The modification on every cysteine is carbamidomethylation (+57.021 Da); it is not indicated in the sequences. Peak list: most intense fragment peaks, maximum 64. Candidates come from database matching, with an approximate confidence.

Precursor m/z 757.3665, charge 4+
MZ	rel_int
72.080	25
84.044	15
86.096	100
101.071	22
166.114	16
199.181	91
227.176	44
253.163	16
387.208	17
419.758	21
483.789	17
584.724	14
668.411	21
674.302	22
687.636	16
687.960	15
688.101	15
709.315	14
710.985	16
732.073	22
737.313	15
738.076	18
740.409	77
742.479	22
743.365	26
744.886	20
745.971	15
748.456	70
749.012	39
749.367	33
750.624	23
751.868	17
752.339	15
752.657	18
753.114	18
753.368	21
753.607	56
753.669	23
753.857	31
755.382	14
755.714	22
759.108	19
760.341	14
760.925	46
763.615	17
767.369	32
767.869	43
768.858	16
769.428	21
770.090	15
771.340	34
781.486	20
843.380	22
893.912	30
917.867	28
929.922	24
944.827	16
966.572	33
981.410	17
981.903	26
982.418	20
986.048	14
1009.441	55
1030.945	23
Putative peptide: IRPITSIGQVQNYMEHHCNNSTDRR 0.90
Modified residues: only the fixed ones; Elemental formula: C124H200N44O41S2; Monoisotopic mass: 3025.4359 Da; Mass error: +0.3 ppm; Bonds covered: 6 of 24; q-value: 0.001; Organism: Equus caballus; Residues the ladder does not order: I1-S6, Q11-D23
Annotation: 86.096 [imm(L/I)], 966.572 [b9], 72.080 [imm(V)], 1030.945 [y16^2+], 101.071 [imm(Q)], 753.368 [prec-NH3^4+ iso1], 419.758 [b8^2+], 668.411 [b6], 781.486 [b7], 753.114 [prec-NH3^4+], 981.410 [y15^2+], 483.789 [b9^2+], 166.114 [y2^2+], 687.636 [y16^3+], 253.163 [b2-NH3], 84.044 [imm(E-H2O)]

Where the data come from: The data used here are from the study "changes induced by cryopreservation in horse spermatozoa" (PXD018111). Taxonomy: Equus caballus. Conditions of this sample: material: spermatozoa; method: UHPLC-Q-TOF MS/MS, positive mode. Digestion of the proteins employed trypsin. Ion dissociation was performed by CID.